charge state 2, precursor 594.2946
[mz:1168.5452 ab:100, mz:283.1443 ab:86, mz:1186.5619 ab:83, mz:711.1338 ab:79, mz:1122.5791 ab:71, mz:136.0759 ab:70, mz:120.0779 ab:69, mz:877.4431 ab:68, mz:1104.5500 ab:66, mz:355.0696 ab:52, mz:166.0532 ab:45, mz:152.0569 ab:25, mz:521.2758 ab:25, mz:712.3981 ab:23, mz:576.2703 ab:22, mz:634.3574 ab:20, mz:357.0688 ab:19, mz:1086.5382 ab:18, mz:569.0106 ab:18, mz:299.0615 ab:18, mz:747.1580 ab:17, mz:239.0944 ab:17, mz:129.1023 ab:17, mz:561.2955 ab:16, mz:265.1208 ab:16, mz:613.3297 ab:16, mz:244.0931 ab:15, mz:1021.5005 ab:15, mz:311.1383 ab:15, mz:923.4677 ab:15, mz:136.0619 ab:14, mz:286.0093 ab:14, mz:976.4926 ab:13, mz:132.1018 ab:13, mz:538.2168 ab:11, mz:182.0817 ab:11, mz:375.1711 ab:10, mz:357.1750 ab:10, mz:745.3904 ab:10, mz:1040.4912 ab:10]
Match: FYDQLKQVM[Oxidation] [near certain]
Modifications: oxidation on M9
Formula: C54H82N12O16S
Precursor error: +4.5 ppm
Intensity explained: 31%
Bond coverage: 5 of 8
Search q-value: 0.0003
Source protein: BOS complex subunit NCLN (NCLN, Q969V3)
Protein positions: 506-514
Protein's organism: Homo sapiens
Order not shown by the fragments: F1-Y2, D3-Q4, K6-Q7
Matched peaks: 166.0532 y1, 265.1208 y2, 521.2758 y4, 634.3574 y5, 877.4431 y7, 311.1383 b2, 923.4677 b7, 375.1711 y3-H2O, 745.3904 y6-NH3, 283.1443 a2, 357.1750 internal DQL, 136.0759 Imm-Y

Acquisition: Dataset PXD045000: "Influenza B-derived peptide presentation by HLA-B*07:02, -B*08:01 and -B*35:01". Material from Homo sapiens was analysed. The study identifies influenza B virus peptides presented by HLA-B*07:02, -B*08:01 and -B*35:01, using C1R B-lymphoblastoid cells transfected with each allele, infected with influenza B or left uninfected, and profiling HLA class I immunopeptidomes. This deposit holds the uninfected C1R.B*07:02 and C1R.B*35:01 samples, each split into 9 peptide fraction pools. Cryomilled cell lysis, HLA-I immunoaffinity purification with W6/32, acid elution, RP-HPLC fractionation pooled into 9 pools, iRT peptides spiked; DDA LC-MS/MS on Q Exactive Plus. Experimental condition: strain: C1R.B*35:01; material: B-lymphoblastoid cells; genotype: transfected with HLA-B*35:01; treatment: uninfected; extract: HLA class I peptides immunopurified with W6/32 antibody; fraction: pool 1. Digestion protocol: none (no protease).